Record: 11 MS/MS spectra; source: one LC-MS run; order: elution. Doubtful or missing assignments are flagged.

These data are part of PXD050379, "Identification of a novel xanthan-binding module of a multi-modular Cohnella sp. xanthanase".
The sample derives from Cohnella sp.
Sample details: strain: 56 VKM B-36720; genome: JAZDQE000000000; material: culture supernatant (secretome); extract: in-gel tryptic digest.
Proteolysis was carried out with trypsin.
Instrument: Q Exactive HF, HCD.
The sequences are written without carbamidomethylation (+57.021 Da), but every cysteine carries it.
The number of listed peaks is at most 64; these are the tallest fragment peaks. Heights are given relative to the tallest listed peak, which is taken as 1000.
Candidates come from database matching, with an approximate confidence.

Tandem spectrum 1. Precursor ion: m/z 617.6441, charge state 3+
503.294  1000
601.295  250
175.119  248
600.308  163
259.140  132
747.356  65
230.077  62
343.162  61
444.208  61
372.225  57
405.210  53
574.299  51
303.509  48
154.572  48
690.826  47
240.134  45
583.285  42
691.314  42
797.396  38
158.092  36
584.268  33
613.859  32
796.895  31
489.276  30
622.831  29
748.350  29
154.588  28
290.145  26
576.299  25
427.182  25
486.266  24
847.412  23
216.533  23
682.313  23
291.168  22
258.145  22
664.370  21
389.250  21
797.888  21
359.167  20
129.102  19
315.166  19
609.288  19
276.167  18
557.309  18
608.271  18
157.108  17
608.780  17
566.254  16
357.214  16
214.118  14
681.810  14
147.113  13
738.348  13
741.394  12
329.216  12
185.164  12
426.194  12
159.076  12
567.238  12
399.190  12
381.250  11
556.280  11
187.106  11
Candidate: ASVVLGTHTHVQTNDDR via the M+1 peak
Confidence: more likely than not
Observed mass: 1849.910 Da (M+1 peak)
Peak identities:
175.12: y1 +R
290.15: y2 +D
690.83: y12(2+)
747.36: y13(2+) +L
796.90: y14(2+) +V
159.08: b2 +AS
258.15: b3 +V
357.21: b4 +V
157.11: y1-H2O
158.09: y1-NH3
681.81: y12-H2O(2+)
682.31: y12-NH3(2+)
738.35: y13-H2O(2+)
240.13: b3-H2O
329.22: a4
797.40: y14(2+) 13C

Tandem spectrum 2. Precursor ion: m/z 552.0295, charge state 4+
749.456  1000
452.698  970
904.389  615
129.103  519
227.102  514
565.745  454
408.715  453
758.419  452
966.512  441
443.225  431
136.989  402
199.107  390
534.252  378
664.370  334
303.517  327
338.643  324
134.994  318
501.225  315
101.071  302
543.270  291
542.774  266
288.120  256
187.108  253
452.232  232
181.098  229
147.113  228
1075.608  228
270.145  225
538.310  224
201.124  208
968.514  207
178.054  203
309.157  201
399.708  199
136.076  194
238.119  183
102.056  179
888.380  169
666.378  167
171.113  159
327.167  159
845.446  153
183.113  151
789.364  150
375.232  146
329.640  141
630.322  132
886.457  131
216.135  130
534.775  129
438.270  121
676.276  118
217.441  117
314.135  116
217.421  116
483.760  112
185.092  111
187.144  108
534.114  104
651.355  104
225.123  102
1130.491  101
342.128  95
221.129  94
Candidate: unknown
Observed mass: 2204.089 Da

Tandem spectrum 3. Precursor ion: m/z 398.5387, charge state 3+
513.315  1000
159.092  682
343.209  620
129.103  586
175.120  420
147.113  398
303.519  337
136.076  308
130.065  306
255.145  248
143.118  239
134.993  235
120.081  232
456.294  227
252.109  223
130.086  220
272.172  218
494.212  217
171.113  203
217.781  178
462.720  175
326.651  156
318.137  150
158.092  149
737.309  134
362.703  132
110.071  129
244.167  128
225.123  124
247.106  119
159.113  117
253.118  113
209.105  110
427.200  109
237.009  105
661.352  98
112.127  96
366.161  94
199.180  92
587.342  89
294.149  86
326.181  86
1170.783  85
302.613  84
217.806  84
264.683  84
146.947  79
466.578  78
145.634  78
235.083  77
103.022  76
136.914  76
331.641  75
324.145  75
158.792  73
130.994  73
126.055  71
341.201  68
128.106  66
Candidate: NHANGWGIAPR via the M+1 peak
Confidence: almost certain
Share of listed intensity explained: 46%
Observed mass: 1192.594 Da (M+1 peak)
Peak identities:
175.12: y1 +R
272.17: y2 +P
343.21: y3 +A
456.29: y4 +I
513.32: y5 +G
252.11: b2 +NH
494.21: b5 +ANG
737.31: b7 +WG
158.09: y1-NH3
255.15: y2-NH3
326.18: y3-NH3
235.08: b2-NH3
331.64: b6-H2O(2+)
143.12: internal GI-CO
171.11: internal GI
209.11: internal HA
110.07: Imm-H
159.09: Imm-W

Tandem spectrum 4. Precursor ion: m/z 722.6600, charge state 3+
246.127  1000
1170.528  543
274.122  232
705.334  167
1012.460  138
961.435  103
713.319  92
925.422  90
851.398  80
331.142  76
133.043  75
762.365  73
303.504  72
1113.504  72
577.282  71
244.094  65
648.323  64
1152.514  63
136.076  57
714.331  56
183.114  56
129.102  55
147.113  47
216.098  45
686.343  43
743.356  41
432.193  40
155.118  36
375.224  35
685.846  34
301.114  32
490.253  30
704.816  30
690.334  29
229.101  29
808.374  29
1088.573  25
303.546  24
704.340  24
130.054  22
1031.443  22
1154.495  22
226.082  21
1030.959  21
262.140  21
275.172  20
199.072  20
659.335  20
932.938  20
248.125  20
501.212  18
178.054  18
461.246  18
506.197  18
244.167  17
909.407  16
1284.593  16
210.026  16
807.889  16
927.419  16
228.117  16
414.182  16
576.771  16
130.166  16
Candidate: NEGYSEDGRYAYTGQDAIR via the M+1 peak
Confidence: highly likely
Share of listed intensity explained: 15%
Observed mass: 2164.958 Da (M+1 peak)
Peak identities:
659.34: y6
685.85: y12(2+)
743.36: y13(2+) +D
807.89: y14(2+) +E
851.40: y15(2+) +S
932.94: y16(2+) +Y
961.44: y17(2+) +G
244.09: b2 +NE
301.11: b3 +G
648.32: y11-H2O(2+)
226.08: b2-H2O
216.10: a2
136.08: Imm-Y
686.34: y12(2+) 13C

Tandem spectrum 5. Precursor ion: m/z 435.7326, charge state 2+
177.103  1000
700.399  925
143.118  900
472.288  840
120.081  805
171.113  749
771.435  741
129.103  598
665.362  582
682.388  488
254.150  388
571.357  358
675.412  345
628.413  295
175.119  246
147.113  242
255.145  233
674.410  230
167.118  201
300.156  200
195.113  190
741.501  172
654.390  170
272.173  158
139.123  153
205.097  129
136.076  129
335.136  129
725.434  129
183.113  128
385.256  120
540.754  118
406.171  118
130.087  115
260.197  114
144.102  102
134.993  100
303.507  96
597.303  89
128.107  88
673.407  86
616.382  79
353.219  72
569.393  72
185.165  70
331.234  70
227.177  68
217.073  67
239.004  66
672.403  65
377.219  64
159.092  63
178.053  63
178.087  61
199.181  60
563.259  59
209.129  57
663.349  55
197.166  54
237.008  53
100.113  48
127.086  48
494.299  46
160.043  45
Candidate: GFGNYALK via the M+1 peak
Confidence: more likely than not
Observed mass: 869.451 Da (M+1 peak)
Peak identities:
147.11: y1 +K
260.20: y2 +L
331.23: y3 +A
494.30: y4 +Y
665.36: y6 +GN
205.10: b2 +GF
129.10: y1-H2O
130.09: y1-NH3
177.10: a2
335.14: internal GNY
406.17: internal GNYA
120.08: Imm-F
136.08: Imm-Y

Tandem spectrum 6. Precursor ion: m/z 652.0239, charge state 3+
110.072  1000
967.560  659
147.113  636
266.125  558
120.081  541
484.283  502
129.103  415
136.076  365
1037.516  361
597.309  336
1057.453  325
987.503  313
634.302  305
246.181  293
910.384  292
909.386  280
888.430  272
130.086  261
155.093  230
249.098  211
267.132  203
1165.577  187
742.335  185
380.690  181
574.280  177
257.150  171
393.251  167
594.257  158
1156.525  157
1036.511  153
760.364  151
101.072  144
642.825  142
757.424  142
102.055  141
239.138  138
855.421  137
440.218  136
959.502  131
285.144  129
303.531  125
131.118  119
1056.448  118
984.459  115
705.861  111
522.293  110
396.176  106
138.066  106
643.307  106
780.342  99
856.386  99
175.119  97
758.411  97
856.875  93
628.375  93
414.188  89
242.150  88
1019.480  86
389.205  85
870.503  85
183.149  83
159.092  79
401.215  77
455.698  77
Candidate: [+42.0106]-RVGGANYQVPIEVKPER
Confidence: about even
Observed mass: 1953.050 Da
Peak identities:
175.12: y1 +R
401.22: y3 +PE
628.38: y5 +VK
757.42: y6 +E
870.50: y7 +I
967.56: y8 +P
484.28: y8(2+)
597.31: b6
760.36: b7 +Y
380.69: b7(2+)
888.43: b8 +Q
987.50: b9 +V
959.50: a9
101.07: Imm-Q
102.06: Imm-E
136.08: Imm-Y

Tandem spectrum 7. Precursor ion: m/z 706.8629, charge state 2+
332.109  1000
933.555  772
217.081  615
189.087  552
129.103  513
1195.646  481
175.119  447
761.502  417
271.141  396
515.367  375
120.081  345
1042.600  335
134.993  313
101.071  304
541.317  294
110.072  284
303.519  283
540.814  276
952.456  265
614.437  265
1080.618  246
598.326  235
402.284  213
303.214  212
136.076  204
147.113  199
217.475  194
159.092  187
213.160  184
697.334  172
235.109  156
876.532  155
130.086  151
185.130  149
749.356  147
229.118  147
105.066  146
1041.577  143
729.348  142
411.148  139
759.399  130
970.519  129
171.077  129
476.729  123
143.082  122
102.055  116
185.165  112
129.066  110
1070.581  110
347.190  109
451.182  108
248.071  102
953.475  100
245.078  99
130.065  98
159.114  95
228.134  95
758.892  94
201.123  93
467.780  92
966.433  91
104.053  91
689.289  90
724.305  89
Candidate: SEDFGDFVIVKR via the M+1 peak
Confidence: almost certain
Share of listed intensity explained: 51%
Observed mass: 1411.711 Da (M+1 peak)
Peak identities:
175.12: y1 +R
303.21: y2 +K
402.28: y3 +V
515.37: y4 +I
614.44: y5 +V
761.50: y6 +F
876.53: y7 +D
933.56: y8 +G
1080.62: y9 +F
540.81: y9(2+)
1195.65: y10 +D
598.33: y10(2+)
217.08: b2 +SE
332.11: b3 +D
189.09: a2
185.17: internal VI-CO
213.16: internal VI
245.08: internal ED
102.06: Imm-E
120.08: Imm-F
541.32: y9(2+) 13C

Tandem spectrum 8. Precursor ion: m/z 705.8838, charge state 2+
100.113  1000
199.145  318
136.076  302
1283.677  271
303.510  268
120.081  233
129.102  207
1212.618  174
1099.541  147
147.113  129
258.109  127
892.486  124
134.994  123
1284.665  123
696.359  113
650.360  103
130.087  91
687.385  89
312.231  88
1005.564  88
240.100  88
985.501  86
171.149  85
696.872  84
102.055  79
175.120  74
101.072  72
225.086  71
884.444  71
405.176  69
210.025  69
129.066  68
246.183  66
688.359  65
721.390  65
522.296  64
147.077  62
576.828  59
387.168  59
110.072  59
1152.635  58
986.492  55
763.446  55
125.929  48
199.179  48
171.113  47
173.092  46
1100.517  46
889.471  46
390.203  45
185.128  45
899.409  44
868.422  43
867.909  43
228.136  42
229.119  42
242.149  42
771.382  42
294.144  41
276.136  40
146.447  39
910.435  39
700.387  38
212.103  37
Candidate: EQFIEIFKAER via the M+1 peak
Confidence: highly likely
Share of listed intensity explained: 23%
Observed mass: 1409.753 Da (M+1 peak)
Peak identities:
175.12: y1 +R
650.36: y5
763.45: y6 +I
892.49: y7 +E
1005.56: y8 +I
1152.64: y9 +F
576.83: y9(2+)
258.11: b2 +EQ
405.18: b3 +F
240.10: b2-H2O
387.17: b3-H2O
102.06: a1
696.36: prec-H2O(2+)
696.87: prec-NH3(2+)
390.20: internal FIE
101.07: Imm-Q
120.08: Imm-F

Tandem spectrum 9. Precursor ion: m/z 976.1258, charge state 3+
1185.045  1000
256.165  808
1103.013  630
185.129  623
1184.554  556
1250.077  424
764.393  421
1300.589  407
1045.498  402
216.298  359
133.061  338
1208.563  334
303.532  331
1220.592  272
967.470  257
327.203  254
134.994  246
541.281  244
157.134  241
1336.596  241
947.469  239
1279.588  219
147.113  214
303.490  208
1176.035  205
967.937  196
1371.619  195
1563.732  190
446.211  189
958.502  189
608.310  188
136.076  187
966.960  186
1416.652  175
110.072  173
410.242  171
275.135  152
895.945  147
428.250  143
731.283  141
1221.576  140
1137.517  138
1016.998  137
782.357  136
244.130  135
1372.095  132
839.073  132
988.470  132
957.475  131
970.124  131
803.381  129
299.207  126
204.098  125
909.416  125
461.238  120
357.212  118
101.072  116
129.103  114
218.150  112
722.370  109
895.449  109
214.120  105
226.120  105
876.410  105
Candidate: LAAATMYDGGADIIFHAAGGSGN[+0.9840]GVFNEAK
Confidence: highly likely
Error: -1.6 ppm
Share of listed intensity explained: 61%
Observed mass: 2925.356 Da
Peak identities:
147.11: y1 +K
218.15: y2 +A
461.24: y4 +NE
608.31: y5 +F
764.39: y7 +GV
1137.52: y12
1208.56: y13 +A
1279.59: y14 +A
1416.65: y15 +H
1563.73: y16 +F
782.36: y16(2+)
988.47: y20(2+)
1017.00: y21(2+) +G
1045.50: y22(2+) +G
1103.01: y23(2+) +D
1184.55: y24(2+) +Y
1250.08: y25(2+) +M
1300.59: y26(2+) +T
1371.62: y28(2+) +AA
185.13: b2 +LA
256.17: b3 +A
327.20: b4 +A
428.25: b5 +T
895.45: b18(2+)
129.10: y1-H2O
1176.04: y24-NH3(2+)
410.24: b5-H2O
541.28: b6-H2O
157.13: a2
299.21: a4
970.12: prec-H2O(3+)
214.12: internal AAA
226.12: internal AAT-H2O
244.13: internal AAT
110.07: Imm-H
136.08: Imm-Y
895.95: b18(2+) 13C

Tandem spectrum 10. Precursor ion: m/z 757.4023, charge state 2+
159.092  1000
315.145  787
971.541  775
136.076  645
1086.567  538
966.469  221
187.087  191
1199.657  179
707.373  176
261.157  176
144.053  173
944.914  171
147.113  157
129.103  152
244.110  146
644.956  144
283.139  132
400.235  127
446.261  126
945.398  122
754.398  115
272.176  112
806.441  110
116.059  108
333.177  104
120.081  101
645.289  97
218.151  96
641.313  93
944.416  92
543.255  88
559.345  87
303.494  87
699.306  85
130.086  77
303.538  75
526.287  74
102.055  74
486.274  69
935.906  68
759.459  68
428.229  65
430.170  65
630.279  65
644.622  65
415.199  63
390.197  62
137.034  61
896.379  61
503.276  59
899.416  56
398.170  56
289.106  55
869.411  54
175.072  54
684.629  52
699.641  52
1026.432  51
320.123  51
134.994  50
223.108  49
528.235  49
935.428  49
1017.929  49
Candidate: AGWIDPN[+0.9840]SIIIDAK
Confidence: almost certain
Error: +5.0 ppm
Share of listed intensity explained: 51%
Observed mass: 1512.790 Da
Peak identities:
147.11: y1 +K
218.15: y2 +A
333.18: y3 +D
446.26: y4 +I
559.35: y5 +I
759.46: y7 +SI
971.54: y9 +PN[+0.9840]
486.27: y9(2+)
1086.57: y10 +D
1199.66: y11 +I
315.15: b3 +AGW
428.23: b4 +I
543.26: b5 +D
129.10: y1-H2O
130.09: y1-NH3
400.24: a4
244.11: internal GW
415.20: internal WID
526.29: internal PN[+0.9840]SII
159.09: Imm-W

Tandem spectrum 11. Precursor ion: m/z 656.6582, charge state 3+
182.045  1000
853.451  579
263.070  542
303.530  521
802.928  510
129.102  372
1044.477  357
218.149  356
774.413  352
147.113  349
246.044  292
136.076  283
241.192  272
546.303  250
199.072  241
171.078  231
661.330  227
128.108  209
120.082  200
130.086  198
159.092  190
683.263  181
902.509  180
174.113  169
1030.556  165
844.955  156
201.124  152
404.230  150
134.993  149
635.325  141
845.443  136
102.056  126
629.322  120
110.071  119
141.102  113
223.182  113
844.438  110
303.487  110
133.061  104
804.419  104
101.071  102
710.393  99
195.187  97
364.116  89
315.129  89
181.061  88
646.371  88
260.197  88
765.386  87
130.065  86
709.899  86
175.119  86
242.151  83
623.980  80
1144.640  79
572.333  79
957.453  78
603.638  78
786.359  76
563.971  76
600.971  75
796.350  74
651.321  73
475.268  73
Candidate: DM[+15.9949]TGEQFLK[+14.0157]NLDAAWAK
Confidence: more likely than not
Alternatives: DM[+15.9949]TGEQFLKNLD[+14.0157]AAWAK (less likely)
Too few site-determining ions to place the modification firmly.
Observed mass: 1966.953 Da
Peak identities, assuming the first:
147.11: y1 +K
218.15: y2 +A
404.23: y3 +W
475.27: y4 +A
546.30: y5 +A
661.33: y6 +D
774.41: y7 +L
1030.56: y9 +K[+14.0157]N
572.33: y10(2+) +L
709.90: y12(2+) +QF
802.93: y14(2+) +GE
853.45: y15(2+) +T
263.07: b2 +DM[+15.9949]
364.12: b3 +T
129.10: y1-H2O
130.09: y1-NH3
201.12: y2-NH3
844.44: y15-H2O(2+)
199.07: b2-CH4SO
635.33: prec-CH4SO(3+)
315.13: internal GEQ
101.07: Imm-Q
102.06: Imm-E
120.08: Imm-F
159.09: Imm-W